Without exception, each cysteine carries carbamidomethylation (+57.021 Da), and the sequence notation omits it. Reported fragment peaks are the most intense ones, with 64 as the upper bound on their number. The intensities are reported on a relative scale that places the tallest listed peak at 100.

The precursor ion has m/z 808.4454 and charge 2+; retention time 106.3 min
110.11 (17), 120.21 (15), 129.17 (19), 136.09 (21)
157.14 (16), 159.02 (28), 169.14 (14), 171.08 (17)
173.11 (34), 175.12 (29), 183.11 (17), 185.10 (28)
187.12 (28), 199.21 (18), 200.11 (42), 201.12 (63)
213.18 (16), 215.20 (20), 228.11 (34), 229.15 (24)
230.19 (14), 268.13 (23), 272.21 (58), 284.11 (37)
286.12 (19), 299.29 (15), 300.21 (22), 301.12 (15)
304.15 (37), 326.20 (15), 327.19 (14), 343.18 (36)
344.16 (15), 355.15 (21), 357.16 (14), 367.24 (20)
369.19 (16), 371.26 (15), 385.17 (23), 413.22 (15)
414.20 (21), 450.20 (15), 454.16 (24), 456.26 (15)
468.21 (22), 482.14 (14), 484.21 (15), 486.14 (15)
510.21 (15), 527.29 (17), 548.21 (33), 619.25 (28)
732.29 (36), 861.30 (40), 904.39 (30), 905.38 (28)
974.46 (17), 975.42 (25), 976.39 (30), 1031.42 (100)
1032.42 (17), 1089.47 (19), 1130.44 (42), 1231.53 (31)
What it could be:
  SLALTVGLELAGCGVR (very strong, 99%)
Chemical formula: C69H122N20O22S | Error: -0.0 ppm | Bonds covered: 11 of 15 | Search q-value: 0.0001 | Precursor neutral mass: 1614.876 Da | Order taken from the database: S1-L2, G12-V15
Peak annotations: 157.14: y_1-H2O, 173.11: a_2, 175.12: y_1, 183.11: b_2-H2O, 201.12: b_2, 272.21: b_3, 357.16: a_4, 367.24: b_4-H2O, 385.17: b_4, 468.21: b_5-H2O, 486.14: b_5, 548.21: y_5, 619.25: y_6, 732.29: y_7, 861.30: y_8, 974.46: y_9, 1031.42: y_10, 1032.42: y_10 M+1, 1130.44: y_11, 1231.53: y_12

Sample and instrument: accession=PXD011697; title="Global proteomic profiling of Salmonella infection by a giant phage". The sample originates from Salmonella phage SPN3US. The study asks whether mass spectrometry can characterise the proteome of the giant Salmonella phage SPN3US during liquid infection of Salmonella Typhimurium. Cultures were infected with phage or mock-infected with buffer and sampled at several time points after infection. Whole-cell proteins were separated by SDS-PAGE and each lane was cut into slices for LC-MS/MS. Sample details: material: cells; medium: M9CA medium with glucose. Protease for the digest: trypsin. Mass spectrometer used: Orbitrap Fusion Lumos. Fragments were measured at unit resolution, so match them within 0.5 m/z.